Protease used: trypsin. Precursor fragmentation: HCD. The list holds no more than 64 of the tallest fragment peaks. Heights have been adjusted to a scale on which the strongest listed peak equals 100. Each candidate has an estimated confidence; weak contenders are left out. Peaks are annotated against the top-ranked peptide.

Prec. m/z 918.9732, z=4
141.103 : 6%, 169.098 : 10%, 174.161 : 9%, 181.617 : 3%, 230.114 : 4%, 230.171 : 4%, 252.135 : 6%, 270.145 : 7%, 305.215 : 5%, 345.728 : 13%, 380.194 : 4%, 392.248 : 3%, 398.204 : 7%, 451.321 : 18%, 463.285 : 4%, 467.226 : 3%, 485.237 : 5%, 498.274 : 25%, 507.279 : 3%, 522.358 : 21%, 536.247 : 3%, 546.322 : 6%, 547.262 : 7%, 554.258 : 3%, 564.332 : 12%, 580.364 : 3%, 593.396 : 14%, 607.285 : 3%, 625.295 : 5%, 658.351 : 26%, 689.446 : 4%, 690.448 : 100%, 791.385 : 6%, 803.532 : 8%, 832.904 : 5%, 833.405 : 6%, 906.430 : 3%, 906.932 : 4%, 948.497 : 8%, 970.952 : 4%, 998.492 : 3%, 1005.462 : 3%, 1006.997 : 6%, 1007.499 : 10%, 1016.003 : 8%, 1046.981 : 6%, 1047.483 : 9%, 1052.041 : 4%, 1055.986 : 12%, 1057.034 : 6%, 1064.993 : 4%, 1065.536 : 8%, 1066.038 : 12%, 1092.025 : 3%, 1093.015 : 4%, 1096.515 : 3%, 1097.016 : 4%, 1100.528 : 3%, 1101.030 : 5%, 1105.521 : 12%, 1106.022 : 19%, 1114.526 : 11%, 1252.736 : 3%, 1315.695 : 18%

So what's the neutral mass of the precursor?
Result 3671.864 Da; calc: (m/z − 1.00728) × 4.

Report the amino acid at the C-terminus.
Lysine [K].

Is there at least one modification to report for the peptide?
Yes. Modification entry: a TMTpro tag on the N-terminus, phosphorylation on T11 and a TMTpro tag on K31.

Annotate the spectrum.
451.321 y(1), 522.358 y(2), 593.396 y(3), 690.448 y(4), 345.728 y(4) 2+, 803.532 y(5), 392.248 b(1), 463.285 b(2), 564.332 b(3), 948.497 b(7), 791.385 b(13) 2+, 906.430 b(15) 2+, 970.952 b(16) 2+, 1064.993 b(18) 2+, 1114.526 b(19) 2+, 546.322 b(3)-H2O, 1315.695 b(11)-H3PO4, 658.351 b(11)-H3PO4 2+, 832.904 b(14)-H2O 2+, 1005.462 b(17)-H2O 2+, 1016.003 b(18)-H3PO4 2+, 1055.986 b(18)-H2O 2+, 1065.536 b(19)-H3PO4 2+, 1105.521 b(19)-H2O 2+, 1106.022 b(19)-NH3 2+, 141.103 internal PA-CO, 169.098 internal PA, 230.114 internal TQ, 252.135 internal ATP-H2O, 270.145 internal ATP, 398.204 internal PATQ, 485.237 internal PATQS, 305.215 whole tag, 833.405 b(14)-H2O 2+ iso1, 906.932 b(15) 2+ iso1, 1066.038 b(19)-H3PO4 2+ iso1

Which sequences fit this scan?
(tmtpro)-SATPATDGRAT(ph)PATEESTVPATQSSALPAAK(tmtpro), 0.95

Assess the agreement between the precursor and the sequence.
A theoretical m/z of 918.9708 puts the error at +2.6 ppm.

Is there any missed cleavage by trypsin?
1 missed, following R9.

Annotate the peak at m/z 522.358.
m/z 522.358 is due to y(2), that is, the last 2 residues (AK), charge 1+.